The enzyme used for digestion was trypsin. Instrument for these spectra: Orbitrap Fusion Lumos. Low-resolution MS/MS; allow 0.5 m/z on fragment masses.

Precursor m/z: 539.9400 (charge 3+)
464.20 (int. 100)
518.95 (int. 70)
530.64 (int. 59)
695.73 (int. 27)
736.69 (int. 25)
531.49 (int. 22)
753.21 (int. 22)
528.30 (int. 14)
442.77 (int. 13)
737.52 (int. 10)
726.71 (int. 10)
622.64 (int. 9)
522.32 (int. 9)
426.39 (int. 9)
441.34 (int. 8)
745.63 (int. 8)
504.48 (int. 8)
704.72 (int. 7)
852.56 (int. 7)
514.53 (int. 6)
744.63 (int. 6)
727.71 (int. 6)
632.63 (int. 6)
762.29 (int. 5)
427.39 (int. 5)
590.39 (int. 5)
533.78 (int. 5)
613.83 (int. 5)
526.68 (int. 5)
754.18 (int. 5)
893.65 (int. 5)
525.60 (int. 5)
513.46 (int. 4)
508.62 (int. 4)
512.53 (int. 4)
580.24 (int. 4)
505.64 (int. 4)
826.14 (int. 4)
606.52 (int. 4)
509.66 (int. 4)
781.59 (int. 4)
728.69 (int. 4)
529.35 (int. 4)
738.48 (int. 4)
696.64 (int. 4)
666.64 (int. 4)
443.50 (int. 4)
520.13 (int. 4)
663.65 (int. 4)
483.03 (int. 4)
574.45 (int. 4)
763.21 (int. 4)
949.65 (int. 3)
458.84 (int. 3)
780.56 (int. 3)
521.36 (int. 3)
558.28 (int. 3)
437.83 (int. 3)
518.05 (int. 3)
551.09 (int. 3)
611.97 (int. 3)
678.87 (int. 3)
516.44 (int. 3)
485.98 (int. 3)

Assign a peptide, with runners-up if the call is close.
{"LDYRPVHM[Oxidation]NTLDK": "99%"}

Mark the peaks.
b7 2+ = 441.34, y11 3+ = 464.20, y5 = 590.39, b10 2+ = 622.64, y11 2+ = 695.73, b12 2+ = 736.69, y12 2+ = 753.21

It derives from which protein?
Succinate dehydrogenase [ubiquinone] flavoprotein subunit, mitochondrial (SELMODRAFT_440964, D8RFR0), residues 604 to 616 (other genes whose proteins hold it: 1).

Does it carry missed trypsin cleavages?
Count: 0.

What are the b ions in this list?
b7, b10 and b12.